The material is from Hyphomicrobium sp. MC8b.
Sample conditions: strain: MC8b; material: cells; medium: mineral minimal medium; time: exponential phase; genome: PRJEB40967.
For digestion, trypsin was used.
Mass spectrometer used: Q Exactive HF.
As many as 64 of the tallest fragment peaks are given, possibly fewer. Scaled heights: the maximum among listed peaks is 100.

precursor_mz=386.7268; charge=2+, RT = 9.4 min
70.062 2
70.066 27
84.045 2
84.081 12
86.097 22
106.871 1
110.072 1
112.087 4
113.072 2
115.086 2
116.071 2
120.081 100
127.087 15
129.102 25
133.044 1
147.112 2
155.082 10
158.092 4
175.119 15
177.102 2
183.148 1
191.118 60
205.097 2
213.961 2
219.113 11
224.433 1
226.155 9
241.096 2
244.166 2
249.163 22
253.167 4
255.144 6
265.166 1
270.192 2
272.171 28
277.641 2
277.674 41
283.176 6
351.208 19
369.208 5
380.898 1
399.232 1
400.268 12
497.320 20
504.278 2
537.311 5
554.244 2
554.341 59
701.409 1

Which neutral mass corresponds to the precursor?
771.439 Da, i.e. (m/z − 1.00728) × 2.

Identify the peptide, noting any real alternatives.
#1 AFGPKPR, 0.99

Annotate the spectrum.
120.081 → imm(F)
191.118 → a2
554.341 → y5
277.674 → y5^2
272.171 → y2
70.066 → imm(P)
249.163 → y4^2
497.320 → y4
351.208 → y6^2
175.119 → y1
127.087 → internal-GP-CO
400.268 → y3
84.081 → imm(K-NH3)
219.113 → b2
155.082 → internal-GP
226.155 → internal-PK
255.144 → y2-NH3
283.176 → internal-GPK
537.311 → y5-NH3
112.087 → imm(R-NH3)
158.092 → y1-NH3
205.097 → internal-FG
177.102 → internal-FG-CO
701.409 → y6

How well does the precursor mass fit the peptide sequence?
The calculated value is m/z 386.7269, and the resulting error is -0.1 ppm.